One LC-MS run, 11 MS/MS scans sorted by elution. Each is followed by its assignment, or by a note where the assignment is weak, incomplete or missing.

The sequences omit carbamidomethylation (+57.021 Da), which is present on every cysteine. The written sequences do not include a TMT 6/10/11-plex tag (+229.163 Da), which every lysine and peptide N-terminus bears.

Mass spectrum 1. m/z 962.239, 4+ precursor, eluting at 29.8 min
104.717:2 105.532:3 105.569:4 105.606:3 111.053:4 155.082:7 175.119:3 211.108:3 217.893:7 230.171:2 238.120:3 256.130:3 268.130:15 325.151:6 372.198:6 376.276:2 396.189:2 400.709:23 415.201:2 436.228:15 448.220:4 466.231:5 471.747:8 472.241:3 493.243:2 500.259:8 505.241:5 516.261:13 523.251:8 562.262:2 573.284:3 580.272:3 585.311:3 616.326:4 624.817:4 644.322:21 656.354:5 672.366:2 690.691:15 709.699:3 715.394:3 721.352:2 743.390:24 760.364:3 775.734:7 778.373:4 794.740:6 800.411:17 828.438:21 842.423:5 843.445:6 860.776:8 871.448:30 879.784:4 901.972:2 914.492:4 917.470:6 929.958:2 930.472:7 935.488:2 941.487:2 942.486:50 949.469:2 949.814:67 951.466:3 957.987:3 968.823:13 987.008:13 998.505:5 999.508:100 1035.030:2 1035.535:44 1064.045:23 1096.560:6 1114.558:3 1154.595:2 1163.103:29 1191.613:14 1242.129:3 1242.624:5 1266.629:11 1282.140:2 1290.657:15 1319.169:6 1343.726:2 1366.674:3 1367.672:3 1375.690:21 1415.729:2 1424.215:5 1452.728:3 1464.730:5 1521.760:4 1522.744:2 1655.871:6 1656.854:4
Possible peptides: none found
Precursor neutral mass: 3844.927 Da

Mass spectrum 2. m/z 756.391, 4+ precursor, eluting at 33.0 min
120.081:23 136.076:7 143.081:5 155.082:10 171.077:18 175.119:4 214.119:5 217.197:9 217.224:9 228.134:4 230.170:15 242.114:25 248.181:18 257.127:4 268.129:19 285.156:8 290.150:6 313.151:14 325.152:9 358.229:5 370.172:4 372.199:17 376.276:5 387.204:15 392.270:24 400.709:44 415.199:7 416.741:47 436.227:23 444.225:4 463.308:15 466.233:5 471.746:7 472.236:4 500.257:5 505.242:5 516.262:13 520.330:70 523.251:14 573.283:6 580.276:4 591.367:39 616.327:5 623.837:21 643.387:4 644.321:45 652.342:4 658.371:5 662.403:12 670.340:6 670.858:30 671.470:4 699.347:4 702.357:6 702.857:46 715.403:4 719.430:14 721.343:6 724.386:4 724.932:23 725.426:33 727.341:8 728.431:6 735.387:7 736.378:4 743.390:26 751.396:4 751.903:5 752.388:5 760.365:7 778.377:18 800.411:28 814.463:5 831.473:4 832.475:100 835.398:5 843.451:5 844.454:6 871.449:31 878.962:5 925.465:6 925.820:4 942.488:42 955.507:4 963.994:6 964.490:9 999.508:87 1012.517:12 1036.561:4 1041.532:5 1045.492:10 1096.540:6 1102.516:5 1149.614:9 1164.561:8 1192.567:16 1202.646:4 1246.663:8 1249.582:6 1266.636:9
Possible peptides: unknown
Precursor neutral mass: 3021.535 Da

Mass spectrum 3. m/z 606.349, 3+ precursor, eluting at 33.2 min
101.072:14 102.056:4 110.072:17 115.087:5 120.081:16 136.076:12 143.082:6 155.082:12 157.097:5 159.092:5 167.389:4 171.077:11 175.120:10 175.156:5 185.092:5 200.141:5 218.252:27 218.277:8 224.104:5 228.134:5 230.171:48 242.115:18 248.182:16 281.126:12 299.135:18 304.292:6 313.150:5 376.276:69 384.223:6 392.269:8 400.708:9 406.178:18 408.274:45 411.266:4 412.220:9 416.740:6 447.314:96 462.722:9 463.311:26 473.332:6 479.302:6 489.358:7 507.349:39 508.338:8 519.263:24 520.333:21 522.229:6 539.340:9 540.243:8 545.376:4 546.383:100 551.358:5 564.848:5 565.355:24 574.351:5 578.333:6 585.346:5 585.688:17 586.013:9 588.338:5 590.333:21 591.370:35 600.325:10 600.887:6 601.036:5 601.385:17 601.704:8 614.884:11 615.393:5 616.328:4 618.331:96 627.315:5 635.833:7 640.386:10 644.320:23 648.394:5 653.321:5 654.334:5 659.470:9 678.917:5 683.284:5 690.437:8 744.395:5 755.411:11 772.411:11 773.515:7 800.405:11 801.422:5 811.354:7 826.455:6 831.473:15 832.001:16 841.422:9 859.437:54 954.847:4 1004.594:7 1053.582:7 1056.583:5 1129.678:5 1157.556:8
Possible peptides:
1. DSSVPGSPSNIVAK at M+1 | 99%
Mods: only the fixed ones | Chemical formula: C73[13C]8H136N18[15N]2O26 | Theoretical neutral mass: 1815.0144 Da | Precursor neutral mass: 1816.025 Da (M+1 peak)
Labelled peaks:
224.104,int PGS-H2O
230.171,intact tag
242.115,int PGS
281.126,int PSN-H2O
299.135,int PSN
376.276,y1
412.220,int PSNI
447.314,y2
479.302,y7++
519.263,b3
540.243,int PGSPSN
546.383,y3
590.333,a4
618.331,b4
640.386,y11-H2O++
659.470,y4
772.411,b6
773.515,y5
841.422,b7-H2O
859.437,b7
1157.556,b10

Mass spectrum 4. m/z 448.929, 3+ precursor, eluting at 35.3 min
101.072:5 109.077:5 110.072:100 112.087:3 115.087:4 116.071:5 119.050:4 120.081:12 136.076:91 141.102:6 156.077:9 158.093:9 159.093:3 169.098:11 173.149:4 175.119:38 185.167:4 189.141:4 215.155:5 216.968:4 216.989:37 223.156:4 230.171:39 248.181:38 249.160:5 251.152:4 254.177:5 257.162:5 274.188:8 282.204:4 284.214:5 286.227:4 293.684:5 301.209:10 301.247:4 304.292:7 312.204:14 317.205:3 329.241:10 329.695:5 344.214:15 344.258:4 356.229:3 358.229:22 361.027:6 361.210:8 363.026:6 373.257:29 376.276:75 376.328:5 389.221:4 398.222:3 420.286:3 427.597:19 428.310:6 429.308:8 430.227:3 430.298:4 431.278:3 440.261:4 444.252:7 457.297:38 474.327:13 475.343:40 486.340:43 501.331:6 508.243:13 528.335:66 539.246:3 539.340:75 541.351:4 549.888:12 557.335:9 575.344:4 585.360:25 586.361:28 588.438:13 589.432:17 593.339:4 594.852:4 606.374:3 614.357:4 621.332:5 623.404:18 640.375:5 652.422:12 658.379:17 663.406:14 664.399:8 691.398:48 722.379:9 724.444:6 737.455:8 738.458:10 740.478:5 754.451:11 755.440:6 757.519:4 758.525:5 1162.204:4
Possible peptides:
1. MM(ox)LTHLVVR | 95%
Mods: oxidation on M2 | Chemical formula: C56[13C]4H106N15[15N]O14S2 | Theoretical neutral mass: 1343.7620 Da | Precursor neutral mass: 1343.765 Da
Labelled peaks:
110.072,immonium H
112.087,immonium R-NH3
158.093,y1-NH3
175.119,y1
230.171,intact tag
257.162,y2-NH3
274.188,y2
312.204,y5++
356.229,y3-NH3
361.210,b1
373.257,y3
427.597,parent-CH4SO+++
430.227,b5++
444.252,b2-CH4SO
486.340,y4
508.243,b2
557.335,b3-CH4SO
593.339,a3
606.374,y5-NH3
621.332,b3
623.404,y5
658.379,b4-CH4SO
722.379,b4
724.444,y6

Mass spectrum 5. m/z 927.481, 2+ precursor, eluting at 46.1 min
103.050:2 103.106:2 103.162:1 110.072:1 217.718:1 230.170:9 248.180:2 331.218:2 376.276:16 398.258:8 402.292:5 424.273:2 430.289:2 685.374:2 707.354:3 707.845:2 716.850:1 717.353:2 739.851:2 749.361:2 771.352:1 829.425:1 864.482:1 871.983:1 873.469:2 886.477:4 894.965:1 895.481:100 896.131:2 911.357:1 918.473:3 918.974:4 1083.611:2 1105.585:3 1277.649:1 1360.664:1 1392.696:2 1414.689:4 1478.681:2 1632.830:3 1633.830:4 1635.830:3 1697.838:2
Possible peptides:
1. TVM(ox)GDFAQFVDK with a sodium ion in place of a proton (+21.982 Da) (unlocalised) | 40%
Precursor neutral mass: 1852.947 Da
Labelled peaks:
230.170,intact tag
331.218,b1
376.276,y1
402.292,a2
430.289,b2
685.374,b5-CH4SO
895.481,parent-CH4SO++
918.473,parent-H2O++
918.974,parent-NH3++
1105.585,y7
1360.664,y10-CH4SO
1414.689,b11-CH4SO
1478.681,b11

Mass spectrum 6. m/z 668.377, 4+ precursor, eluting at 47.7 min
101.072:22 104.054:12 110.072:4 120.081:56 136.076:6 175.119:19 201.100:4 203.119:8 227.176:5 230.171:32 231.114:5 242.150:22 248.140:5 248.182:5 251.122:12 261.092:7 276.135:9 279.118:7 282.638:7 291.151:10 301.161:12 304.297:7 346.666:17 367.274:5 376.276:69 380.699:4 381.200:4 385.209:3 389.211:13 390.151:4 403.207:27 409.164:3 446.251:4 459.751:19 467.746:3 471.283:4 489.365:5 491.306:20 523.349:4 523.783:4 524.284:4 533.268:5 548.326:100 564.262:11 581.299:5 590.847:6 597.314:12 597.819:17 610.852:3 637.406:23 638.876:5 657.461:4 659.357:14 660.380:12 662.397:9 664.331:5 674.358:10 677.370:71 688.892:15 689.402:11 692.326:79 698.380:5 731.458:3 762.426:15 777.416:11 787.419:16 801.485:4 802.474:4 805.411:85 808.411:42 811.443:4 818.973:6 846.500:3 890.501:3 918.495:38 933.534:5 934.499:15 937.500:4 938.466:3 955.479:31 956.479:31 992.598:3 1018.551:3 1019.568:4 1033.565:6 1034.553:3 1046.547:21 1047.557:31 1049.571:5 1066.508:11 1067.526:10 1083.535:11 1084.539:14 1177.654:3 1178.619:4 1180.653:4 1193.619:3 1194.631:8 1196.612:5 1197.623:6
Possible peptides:
1. NVDGTAFVIFGVQDEDKK at M+1 | 98%
Mods: only the fixed ones | Chemical formula: C112[13C]12H196N25[15N]3O36 | Theoretical neutral mass: 2668.4681 Da | Precursor neutral mass: 2669.479 Da (M+1 peak)
Labelled peaks:
101.072,immonium Q
120.081,immonium F
230.171,intact tag
367.274,y2++
376.276,y1
597.314,b4-H2O
610.852,y6++
660.380,y7++
688.892,y8++
698.380,b5-H2O
762.426,y9++
787.419,b6
818.973,y10++
890.501,parent+++
933.534,y12-NH3++
934.499,b7
1019.568,y14-NH3++
1033.565,b8

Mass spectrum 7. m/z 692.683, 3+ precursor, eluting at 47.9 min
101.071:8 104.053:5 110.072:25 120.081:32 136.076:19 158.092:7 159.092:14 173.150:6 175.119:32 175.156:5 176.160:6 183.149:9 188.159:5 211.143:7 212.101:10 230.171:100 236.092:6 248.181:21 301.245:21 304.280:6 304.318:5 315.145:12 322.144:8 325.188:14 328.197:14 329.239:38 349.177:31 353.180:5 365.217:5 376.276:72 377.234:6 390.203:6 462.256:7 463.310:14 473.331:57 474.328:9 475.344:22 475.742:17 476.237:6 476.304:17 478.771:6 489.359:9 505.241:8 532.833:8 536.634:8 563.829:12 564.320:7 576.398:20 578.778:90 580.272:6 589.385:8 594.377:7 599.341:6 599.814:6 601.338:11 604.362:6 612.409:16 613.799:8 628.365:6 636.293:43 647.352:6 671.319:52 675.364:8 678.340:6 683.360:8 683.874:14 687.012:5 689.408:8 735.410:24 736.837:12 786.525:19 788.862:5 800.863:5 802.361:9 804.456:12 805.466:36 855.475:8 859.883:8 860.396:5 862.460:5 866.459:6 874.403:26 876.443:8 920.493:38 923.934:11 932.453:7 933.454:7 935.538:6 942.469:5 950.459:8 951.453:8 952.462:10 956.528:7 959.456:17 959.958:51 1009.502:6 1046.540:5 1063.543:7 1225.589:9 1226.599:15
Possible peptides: unidentified
Precursor neutral mass: 2075.027 Da

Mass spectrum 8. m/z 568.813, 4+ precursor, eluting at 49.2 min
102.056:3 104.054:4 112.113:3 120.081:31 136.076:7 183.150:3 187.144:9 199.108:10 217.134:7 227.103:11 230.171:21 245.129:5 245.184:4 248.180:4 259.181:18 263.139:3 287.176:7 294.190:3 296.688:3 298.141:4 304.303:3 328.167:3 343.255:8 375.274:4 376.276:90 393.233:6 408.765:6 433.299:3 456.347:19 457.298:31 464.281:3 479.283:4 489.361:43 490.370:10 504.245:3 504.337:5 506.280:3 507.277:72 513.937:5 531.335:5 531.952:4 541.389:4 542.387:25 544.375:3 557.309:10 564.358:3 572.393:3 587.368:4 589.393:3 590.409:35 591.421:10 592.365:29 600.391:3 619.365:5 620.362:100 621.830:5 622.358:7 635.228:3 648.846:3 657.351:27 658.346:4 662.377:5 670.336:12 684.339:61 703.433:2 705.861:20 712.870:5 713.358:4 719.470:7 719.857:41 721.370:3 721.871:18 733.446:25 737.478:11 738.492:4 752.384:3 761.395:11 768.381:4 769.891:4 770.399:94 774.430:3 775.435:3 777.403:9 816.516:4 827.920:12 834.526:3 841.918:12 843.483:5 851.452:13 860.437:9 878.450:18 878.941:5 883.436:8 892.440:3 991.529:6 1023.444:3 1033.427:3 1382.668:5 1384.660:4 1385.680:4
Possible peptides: no reliable match
Precursor neutral mass: 2271.223 Da

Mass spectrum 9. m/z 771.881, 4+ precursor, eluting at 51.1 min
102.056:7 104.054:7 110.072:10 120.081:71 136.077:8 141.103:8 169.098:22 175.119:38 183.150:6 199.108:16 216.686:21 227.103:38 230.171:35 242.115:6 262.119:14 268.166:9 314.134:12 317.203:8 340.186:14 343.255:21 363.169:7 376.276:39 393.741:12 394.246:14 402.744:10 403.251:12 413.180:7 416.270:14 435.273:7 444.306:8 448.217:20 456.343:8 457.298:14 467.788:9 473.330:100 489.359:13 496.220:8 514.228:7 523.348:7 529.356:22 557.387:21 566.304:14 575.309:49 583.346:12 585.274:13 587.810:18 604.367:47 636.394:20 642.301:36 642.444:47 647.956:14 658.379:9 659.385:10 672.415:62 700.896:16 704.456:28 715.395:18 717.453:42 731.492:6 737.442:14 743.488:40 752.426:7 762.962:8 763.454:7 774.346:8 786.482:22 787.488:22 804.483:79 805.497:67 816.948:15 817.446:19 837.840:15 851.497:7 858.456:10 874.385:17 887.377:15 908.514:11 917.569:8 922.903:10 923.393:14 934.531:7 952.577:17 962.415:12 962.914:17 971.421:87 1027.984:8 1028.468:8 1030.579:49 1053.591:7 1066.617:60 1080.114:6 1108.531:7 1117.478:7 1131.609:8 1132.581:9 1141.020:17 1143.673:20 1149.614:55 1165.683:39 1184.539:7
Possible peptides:
1. LNFLSPELPAVAEFSTNETMGHSADR with a sodium ion in place of a proton (+21.982 Da) (unlocalised) | 90%
Precursor neutral mass: 3083.495 Da
Labelled peaks:
102.056,immonium E
104.054,immonium M
110.072,immonium H
120.081,immonium F
175.119,y1
230.171,intact tag
268.166,int PAV
314.134,int SPE
340.186,int PEL
343.255,b1
448.217,y4
457.298,b2
585.274,y5
604.367,b3
642.301,y6
647.956,y18+++
717.453,b4
786.482,b5-H2O
787.488,b5-H2O M+1
804.483,b5
837.840,y15++
874.385,y8
887.377,y16++
922.903,y17++
962.415,y18-H2O++
962.914,y18-NH3++
971.421,y18++
1027.984,y19++
1030.579,b7
1117.478,y10
1141.020,y21++
1143.673,b8
1184.539,y22++

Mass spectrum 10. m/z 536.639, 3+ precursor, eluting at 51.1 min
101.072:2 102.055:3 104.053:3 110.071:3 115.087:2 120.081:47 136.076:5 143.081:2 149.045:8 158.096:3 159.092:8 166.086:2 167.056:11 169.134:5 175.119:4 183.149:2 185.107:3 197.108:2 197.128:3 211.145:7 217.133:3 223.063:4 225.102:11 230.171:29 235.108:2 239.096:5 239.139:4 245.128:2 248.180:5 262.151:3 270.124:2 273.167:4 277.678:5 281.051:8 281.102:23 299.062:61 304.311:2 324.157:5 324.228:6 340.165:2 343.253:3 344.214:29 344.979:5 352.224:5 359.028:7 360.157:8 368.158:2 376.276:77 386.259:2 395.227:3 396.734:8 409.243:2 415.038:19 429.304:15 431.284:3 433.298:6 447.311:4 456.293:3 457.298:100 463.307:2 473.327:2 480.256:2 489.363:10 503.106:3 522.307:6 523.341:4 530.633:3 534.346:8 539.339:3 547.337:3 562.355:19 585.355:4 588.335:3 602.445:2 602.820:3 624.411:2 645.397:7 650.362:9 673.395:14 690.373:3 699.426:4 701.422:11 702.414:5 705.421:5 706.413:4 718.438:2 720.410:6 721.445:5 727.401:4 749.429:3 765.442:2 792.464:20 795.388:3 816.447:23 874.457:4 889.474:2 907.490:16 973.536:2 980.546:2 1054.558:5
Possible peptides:
1. NLPFDFT(-h2o)WK | 90%
Mods: dehydration on T7 | Chemical formula: C74[13C]8H116N14[15N]2O17 | Theoretical neutral mass: 1606.8913 Da | Precursor neutral mass: 1606.895 Da
Labelled peaks:
120.081,immonium F
159.092,immonium W
183.149,int LP-CO
211.145,int LP
217.133,int PF-CO
230.171,intact tag
245.128,int PF
270.124,int T(-h2o)W
273.167,y2-NH3++
344.214,b1
360.157,int PFD
376.276,y1
396.734,y4++
429.304,a2
457.298,b2
530.633,parent-H2O+++
562.355,y2
645.397,y3
701.422,b4
792.464,y4
816.447,b5
889.474,y5-H2O
907.490,y5
1054.558,y6

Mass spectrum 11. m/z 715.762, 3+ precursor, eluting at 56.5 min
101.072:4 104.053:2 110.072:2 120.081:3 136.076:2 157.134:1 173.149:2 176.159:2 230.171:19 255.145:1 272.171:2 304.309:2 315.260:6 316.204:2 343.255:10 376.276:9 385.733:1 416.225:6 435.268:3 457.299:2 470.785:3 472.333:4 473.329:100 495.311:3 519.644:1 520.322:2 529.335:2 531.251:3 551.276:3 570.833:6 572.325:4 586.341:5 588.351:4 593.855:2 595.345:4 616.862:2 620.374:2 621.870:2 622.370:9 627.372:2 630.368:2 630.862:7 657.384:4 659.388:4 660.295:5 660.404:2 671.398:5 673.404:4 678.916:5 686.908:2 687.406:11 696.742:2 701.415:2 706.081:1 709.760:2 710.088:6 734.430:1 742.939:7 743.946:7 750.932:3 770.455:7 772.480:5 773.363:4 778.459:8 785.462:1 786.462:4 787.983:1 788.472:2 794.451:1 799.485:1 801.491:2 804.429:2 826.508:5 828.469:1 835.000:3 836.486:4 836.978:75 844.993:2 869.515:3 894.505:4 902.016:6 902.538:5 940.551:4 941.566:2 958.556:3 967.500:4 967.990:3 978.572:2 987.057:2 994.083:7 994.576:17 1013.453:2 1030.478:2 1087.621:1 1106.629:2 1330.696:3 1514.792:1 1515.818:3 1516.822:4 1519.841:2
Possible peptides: no confident match
Precursor neutral mass: 2144.264 Da

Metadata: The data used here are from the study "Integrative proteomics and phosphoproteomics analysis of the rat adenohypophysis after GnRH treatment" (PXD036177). Sample species: Rattus norvegicus. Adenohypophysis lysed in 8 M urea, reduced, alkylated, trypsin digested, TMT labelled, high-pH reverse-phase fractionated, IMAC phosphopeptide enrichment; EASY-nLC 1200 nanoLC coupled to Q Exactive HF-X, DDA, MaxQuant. Recorded for this sample: material: adenohypophysis; multiplexed conditions: negative control and GnRH (gonadorelin) treated. Enzyme: trypsin. Dissociation method: HCD.